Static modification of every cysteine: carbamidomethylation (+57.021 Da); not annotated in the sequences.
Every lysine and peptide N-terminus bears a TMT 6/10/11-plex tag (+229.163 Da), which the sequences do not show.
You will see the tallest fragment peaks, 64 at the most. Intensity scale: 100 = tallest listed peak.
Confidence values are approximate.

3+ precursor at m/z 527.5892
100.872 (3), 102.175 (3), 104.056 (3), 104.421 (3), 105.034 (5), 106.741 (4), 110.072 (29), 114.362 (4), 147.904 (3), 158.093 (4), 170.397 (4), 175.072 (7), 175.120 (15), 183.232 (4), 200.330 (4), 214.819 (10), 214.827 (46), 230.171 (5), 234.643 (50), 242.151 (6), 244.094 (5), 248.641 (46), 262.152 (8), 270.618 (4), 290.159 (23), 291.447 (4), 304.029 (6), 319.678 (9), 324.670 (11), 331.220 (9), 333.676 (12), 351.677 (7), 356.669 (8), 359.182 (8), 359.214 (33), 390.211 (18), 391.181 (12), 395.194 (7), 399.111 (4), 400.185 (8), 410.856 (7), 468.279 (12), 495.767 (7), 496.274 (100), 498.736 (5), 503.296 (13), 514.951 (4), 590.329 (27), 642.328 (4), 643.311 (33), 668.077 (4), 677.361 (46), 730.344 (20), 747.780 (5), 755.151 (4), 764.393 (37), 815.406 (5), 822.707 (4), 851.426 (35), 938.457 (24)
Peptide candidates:
* EHM[Oxidation]SSSSSLQSR	0.99
Mods: oxidation on M3
Organism: Homo sapiens
Neutral mass: 1579.746 Da
Marked peaks:
110.072,imm(H)
158.093,y1-NH3+
175.072,internal-SS
175.120,y1+
230.171,whole tag
242.151,internal-LQ
248.641,b2++
262.152,y2+
331.220,a1+
356.669,b4-H2O++
359.214,b1+
390.211,y3+
400.185,b5-H2O++
468.279,a2+
496.274,b2+
503.296,y4+
590.329,y5+
643.311,b3+
677.361,y6+
730.344,b4+
764.393,y7+
851.426,y8+
938.457,y9+

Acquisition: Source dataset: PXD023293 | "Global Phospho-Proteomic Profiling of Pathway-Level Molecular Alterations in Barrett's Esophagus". Sample species: Homo sapiens. Recorded for this sample: material: esophageal biopsy; multiplexed: Barrett's esophagus, paired adjacent normal and non-Barrett's control biopsies. Peptides were produced with trypsin as the protease. The peptides were measured on Q Exactive HF-X. Note that fragments of known charge are reported as if singly charged.